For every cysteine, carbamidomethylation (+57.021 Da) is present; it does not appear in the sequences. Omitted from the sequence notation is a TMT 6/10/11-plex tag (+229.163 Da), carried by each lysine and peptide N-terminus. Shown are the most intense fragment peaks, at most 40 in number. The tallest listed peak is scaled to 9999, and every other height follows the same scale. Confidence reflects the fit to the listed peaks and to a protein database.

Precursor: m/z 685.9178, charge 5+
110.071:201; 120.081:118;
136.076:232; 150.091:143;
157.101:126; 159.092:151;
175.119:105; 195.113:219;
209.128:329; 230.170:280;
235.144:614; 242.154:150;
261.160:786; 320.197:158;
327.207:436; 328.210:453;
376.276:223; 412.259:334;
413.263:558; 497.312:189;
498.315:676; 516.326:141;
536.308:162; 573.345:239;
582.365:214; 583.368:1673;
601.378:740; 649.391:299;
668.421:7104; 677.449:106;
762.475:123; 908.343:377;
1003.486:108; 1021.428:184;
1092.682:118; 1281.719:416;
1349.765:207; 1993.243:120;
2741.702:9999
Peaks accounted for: 376.276 -> y1+ +K | 536.308 -> y2+ +C | 649.391 -> y3+ +L | 762.475 -> y4+ +I | 1281.719 -> y9+ | 908.343 -> b6+ | 1021.428 -> b7+ +L | 110.071 -> Imm-H | 136.076 -> Imm-Y | 230.170 -> tag ion
Hits:
* CEDCGGLLSEGDNQGCYPLDGHILCK [90%]
Mods: only the fixed ones
Chemical formula: C136[13C]8H227N37[15N]2O49S4
Precursor mass error: -1.0 ppm
Bonds covered: 7 of 25
Observed mass: 3424.553 Da

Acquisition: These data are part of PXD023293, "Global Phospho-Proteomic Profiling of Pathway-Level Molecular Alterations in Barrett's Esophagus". organism=Homo sapiens. Recorded for this sample: material: esophageal biopsy; multiplexed: Barrett's esophagus, paired adjacent normal and non-Barrett's control biopsies. Cleavage enzyme: trypsin. Instrument for these spectra: Q Exactive HF-X. Fragments with a clear isotope pattern were recalculated as singly charged ions.